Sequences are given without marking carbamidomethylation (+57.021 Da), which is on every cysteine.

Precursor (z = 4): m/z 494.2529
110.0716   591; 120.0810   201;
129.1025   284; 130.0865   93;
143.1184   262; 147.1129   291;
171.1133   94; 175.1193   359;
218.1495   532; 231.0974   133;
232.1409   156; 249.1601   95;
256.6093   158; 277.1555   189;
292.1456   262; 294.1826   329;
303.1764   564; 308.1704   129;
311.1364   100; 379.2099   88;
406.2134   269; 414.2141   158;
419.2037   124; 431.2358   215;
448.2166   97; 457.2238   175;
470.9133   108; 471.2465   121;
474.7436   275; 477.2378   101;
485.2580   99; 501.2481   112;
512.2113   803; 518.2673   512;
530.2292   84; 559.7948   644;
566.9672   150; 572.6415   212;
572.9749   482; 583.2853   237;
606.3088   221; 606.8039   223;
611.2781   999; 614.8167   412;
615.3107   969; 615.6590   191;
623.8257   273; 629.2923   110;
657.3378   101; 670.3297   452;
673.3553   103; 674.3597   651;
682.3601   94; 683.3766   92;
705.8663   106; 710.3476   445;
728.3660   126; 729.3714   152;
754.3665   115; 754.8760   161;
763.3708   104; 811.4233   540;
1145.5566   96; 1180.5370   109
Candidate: EEDRVVQGLHHGVSQAGR (0.99)
PTMs: none
Formula: C81H132N30O28
Monoisotopic mass: 1972.9827 Da
Precursor mass error: -0.1 ppm
Matched intensity: 69%
Bond coverage: 15 of 17
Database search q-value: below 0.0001
Fragment assignments:
110.0716   591 <Imm-H>; 120.0810   201 <?>;
129.1025   284 <?>; 130.0865   93 <?>;
143.1184   262 <internal GL-CO>; 147.1129   291 <?>;
171.1133   94 <internal GL>; 175.1193   359 <y1>;
218.1495   532 <?>; 231.0974   133 <a2>;
232.1409   156 <y2>; 249.1601   95 <?>;
256.6093   158 <b4-H2O²⁺>; 277.1555   189 <?>;
292.1456   262 <?>; 294.1826   329 <?>;
303.1764   564 <y3>; 308.1704   129 <internal GLH>;
311.1364   100 <?>; 379.2099   88 <?>;
406.2134   269 <y8²⁺>; 414.2141   158 <y4-NH3>;
419.2037   124 <?>; 431.2358   215 <y4>;
448.2166   97 <b8-H2O²⁺>; 457.2238   175 <b8²⁺>;
470.9133   108 <?>; 471.2465   121 <?>;
474.7436   275 <y9²⁺>; 477.2378   101 <?>;
485.2580   99 <?>; 501.2481   112 <y5-NH3>;
512.2113   803 <b4-H2O>; 518.2673   512 <y5>;
530.2292   84 <b4>; 559.7948   644 <y11²⁺>;
566.9672   150 <?>; 572.6415   212 <y16³⁺>;
572.9749   482 <?>; 583.2853   237 <?>;
606.3088   221 <?>; 606.8039   223 <?>;
611.2781   999 <b5-H2O>; 614.8167   412 <y12-H2O²⁺>;
615.3107   969 <y12-NH3²⁺>; 615.6590   191 <y17³⁺>;
623.8257   273 <y12²⁺>; 629.2923   110 <b5>;
657.3378   101 <y7-NH3>; 670.3297   452 <b12-H2O²⁺>;
673.3553   103 <y13²⁺>; 674.3597   651 <y7>;
682.3601   94 <?>; 683.3766   92 <?>;
705.8663   106 <?>; 710.3476   445 <b6-H2O>;
728.3660   126 <b6>; 729.3714   152 <?>;
754.3665   115 <?>; 754.8760   161 <?>;
763.3708   104 <b14-H2O²⁺>; 811.4233   540 <y8>;
1145.5566   96 <b10-H2O>; 1180.5370   109 <?>

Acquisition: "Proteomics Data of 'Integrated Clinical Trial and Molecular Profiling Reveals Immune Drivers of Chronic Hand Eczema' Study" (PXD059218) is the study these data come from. The sample originates from Homo sapiens. 4-mm lesional hand skin biopsies (or serum); trypsin digestion; label-free shotgun LC-MS/MS on an Orbitrap Exploris 480. The sample: material: skin. The protease used was trypsin. Tandem mass spectra were obtained on Orbitrap Exploris 480 by means of HCD fragmentation.